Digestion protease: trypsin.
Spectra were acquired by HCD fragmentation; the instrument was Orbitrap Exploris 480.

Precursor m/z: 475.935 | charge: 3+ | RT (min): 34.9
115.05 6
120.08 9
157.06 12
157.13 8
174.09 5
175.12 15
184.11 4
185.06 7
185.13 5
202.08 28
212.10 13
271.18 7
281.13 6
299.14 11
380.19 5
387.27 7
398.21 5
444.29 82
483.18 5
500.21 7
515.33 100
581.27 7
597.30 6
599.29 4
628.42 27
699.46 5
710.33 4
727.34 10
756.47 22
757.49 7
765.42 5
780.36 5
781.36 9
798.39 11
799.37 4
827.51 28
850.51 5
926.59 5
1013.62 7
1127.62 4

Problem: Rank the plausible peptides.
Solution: SNPNSVAGALAGVLR
Certainty: 99%

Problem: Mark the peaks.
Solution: internal-AL-CO 157.13, a2 174.09, y1 175.12, internal-NP-CO 184.11, b2-NH3 185.06, internal-AL 185.13, b2 202.08, internal-NP 212.10, y2-NH3 271.18, b3-H2O 281.13, b3 299.14, y3 387.27, y4 444.29, b5-NH3 483.18, b5 500.21, y5 515.33, b6-H2O 581.27, b6 599.29, y6 628.42, y7 699.46, b8 727.34, y8 756.47, b9-H2O 780.36, b9 798.39, y9 827.51, y10 926.59, y11 1013.62

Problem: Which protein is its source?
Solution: Stage V sporulation protein SpoVS (spoVS, A0A6N7ITH4, Desulfofundulus thermobenzoicus), residues 10 to 24 (other genes whose proteins hold it: 1).

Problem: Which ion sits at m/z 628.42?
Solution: The ion y6 gives the peak at m/z 628.42; it corresponds to the last 6 residues (LAGVLR), charge 1+.

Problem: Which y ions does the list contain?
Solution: y1, y3, y4, y5, y6, y7, y8, y9, y10 and y11.

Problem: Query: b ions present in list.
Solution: b2, b3, b5, b6, b8 and b9.